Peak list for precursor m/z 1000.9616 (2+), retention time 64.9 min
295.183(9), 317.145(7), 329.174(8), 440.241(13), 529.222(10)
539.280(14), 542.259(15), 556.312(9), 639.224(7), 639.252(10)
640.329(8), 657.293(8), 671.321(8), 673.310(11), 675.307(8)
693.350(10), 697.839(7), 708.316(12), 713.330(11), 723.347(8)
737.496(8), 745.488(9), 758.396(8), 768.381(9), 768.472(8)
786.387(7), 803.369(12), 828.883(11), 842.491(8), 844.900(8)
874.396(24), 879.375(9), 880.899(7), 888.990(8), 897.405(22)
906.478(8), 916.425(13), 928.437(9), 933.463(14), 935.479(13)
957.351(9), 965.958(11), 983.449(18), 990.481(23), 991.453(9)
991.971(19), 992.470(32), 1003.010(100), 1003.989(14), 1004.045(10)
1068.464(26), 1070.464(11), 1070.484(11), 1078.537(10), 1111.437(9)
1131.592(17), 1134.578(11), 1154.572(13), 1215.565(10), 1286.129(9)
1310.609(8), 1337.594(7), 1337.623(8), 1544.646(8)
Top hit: QISQTDLFGNPMMYDLK
Reliability: 75%
Could also be: anything else - 25%
Explained peaks:
897.405  y7
1068.464  y9
1215.565  y10
329.174  b3
673.310  b6
786.387  b7
933.463  b8
990.481  b9
1310.609  y11-H2O
713.330  y12-H2O^2
928.437  y16-NH3^2
768.381  b7-H2O
916.425  b8-NH3
758.396  a7
991.971  parent-H2O^2
992.470  parent-NH3^2
317.145  internal SQT

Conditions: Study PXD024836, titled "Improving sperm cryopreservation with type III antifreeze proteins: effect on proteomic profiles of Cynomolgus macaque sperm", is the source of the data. Sample details: organism: Macaca fascicularis; material: sperm. The peptides come from proteins digested with trypsin. Data acquired on timsTOF Pro.